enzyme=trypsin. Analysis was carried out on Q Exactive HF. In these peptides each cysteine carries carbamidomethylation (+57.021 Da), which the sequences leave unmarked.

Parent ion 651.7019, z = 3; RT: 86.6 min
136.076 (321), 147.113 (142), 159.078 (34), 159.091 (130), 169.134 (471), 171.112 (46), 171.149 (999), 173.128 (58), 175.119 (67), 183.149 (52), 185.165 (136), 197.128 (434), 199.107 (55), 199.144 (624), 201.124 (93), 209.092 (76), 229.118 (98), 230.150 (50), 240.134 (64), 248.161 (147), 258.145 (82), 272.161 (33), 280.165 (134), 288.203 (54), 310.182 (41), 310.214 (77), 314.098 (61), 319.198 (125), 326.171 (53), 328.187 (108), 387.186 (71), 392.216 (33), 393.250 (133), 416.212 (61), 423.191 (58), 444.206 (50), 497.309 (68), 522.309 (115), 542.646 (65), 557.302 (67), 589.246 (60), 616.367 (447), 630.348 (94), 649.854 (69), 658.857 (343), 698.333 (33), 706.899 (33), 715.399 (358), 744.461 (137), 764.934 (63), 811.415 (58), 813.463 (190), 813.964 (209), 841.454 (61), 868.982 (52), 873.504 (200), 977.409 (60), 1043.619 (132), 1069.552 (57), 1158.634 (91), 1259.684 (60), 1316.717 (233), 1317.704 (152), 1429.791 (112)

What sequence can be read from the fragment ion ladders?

Charge 3+ and m/z 651.7019 put the neutral mass of the precursor at 1952.084 Da.

The y ladder begins at 19.018 (water plus a proton) and is read from the C-terminus:
y1 147.113: +128.095 = K
y2 248.161: +101.048 = T
y3 319.198: +71.037 = A
y(n) 616.367: +297.169 = residues not identified by this step
y(n) 744.461: +128.094 = K
y(n) 873.504: +129.043 = E
y(n) 1043.619: +170.115 = possibly A + V, or G + L/I (order not shown)
y(n) 1158.634: +115.015 = D
y(n) 1259.684: +101.050 = T
y(n) 1316.717: +57.033 = G
y(n) 1429.791: +113.074 = L/I
Difference between MH+ and the last y ion: 523.30 = residues not identified by this step

The b series is read from the N-terminus and starts from a proton (1.007):
b2 199.144: +198.137 = a gap consistent with V + V
b3 328.187: +129.043 = E

Between the cleavages of b 328.187 and y 1429.791, by the precursor mass: 196.12 = possibly P + V (order not shown)

Partial sequence: [198.137 Da]E[196.12 Da]LGTD[170.115 Da]EK[297.169 Da]ATK. L is written for L/I.

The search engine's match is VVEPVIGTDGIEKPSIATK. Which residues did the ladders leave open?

198.137 Da is VV, whose residues add up to 198.137.
196.12 Da is PV, whose residues add up to 196.121.
170.115 Da is GI, whose residues add up to 170.106.
297.169 Da is PSI, whose residues add up to 297.169.
Its calculated mass is 1952.083 Da, and the precursor gives 1952.084.

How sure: very strong, 99%
Peak annotations: 147.11 -> y1, 248.16 -> y2, 319.20 -> y3, 616.37 -> y6, 744.46 -> y7, 873.50 -> y8, 1043.62 -> y10, 522.31 -> y10(2+), 1158.63 -> y11, 1259.68 -> y12, 630.35 -> y12(2+), 1316.72 -> y13, 658.86 -> y13(2+), 1429.79 -> y14, 715.40 -> y14(2+), 764.93 -> y15(2+), 813.46 -> y16(2+), 542.65 -> y16(3+), 199.14 -> b2, 328.19 -> b3, 230.15 -> y2-H2O, 649.85 -> y13-H2O(2+), 868.98 -> y17-H2O(2+), 171.15 -> a2, 159.08 -> internal-GT, 169.13 -> internal-PV-CO, 171.11 -> internal-IG, 173.13 -> internal-SI-CO, 197.13 -> internal-PV, 201.12 -> internal-SI, 229.12 -> internal-VE, 240.13 -> internal-EK-H2O, 258.15 -> internal-EK, 272.16 -> internal-IGT, 310.21 -> internal-PVI, 326.17 -> internal-VEP, 387.19 -> internal-IGTD, 813.96 -> y16(2+) M+1